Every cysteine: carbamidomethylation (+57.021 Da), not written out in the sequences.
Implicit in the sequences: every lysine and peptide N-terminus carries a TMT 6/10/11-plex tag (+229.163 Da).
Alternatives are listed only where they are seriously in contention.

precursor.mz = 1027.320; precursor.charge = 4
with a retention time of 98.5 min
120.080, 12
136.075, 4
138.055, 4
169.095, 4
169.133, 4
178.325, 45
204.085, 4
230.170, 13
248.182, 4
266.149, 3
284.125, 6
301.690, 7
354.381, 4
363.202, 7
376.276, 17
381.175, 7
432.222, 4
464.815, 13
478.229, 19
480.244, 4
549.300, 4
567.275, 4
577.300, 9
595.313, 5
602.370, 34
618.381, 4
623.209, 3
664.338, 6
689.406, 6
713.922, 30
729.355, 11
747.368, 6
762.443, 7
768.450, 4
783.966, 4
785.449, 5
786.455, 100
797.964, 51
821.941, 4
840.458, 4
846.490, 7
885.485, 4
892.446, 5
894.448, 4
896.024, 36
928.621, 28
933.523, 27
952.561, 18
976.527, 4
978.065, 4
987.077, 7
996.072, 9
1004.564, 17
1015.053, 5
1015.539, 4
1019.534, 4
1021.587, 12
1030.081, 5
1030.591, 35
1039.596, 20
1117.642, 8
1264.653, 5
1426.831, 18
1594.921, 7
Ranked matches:
1. KILDPNTGEPAPVLSSPPPADVSTFLAFPSPEK, probability 0.99
PTMs: only the fixed ones | Molecular formula: C181[13C]12H304N39[15N]3O55 | Calculated monoisotopic mass: 4105.2596 Da | Cleavages seen: 16 of 32 | Observed mass: 4105.251 Da | Residues the ladder does not order: K1-D4, P5-E9, P17-F25, P31-E32
Ions assigned: 120.080 -> F immonium | 169.095 -> int. PA | 230.170 -> cleaved tag | 266.149 -> int. PAP | 284.125 -> int. GEP | 301.690 -> y3++ | 363.202 -> int. PPPA | 376.276 -> y1 | 381.175 -> int. PPAD | 464.815 -> b4++ | 478.229 -> int. PPPAD | 480.244 -> int. PPADV | 567.275 -> int. PPADVS | 577.300 -> int. PPPADV | 602.370 -> y3 | 689.406 -> y4 | 713.922 -> b9++ | 762.443 -> b10++ | 768.450 -> y5-H2O | 786.455 -> y5 | 797.964 -> b11++ | 846.490 -> b12++ | 896.024 -> b13++ | 928.621 -> b4 | 933.523 -> y6 | 952.561 -> b14++ | 987.077 -> b15-H2O++ | 996.072 -> b15++ | 1004.564 -> y7 | 1015.053 -> y17++ | 1030.591 -> b16-H2O++ | 1039.596 -> b16++ | 1117.642 -> y8 | 1426.831 -> b9 | 1594.921 -> b11

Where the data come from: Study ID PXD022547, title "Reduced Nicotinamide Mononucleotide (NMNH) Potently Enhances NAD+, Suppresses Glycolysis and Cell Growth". The sample was taken from Homo sapiens. Conditions of this sample: material: cultured cells. The digest was prepared with trypsin. Instrument: Orbitrap Fusion Lumos; fragmentation: HCD.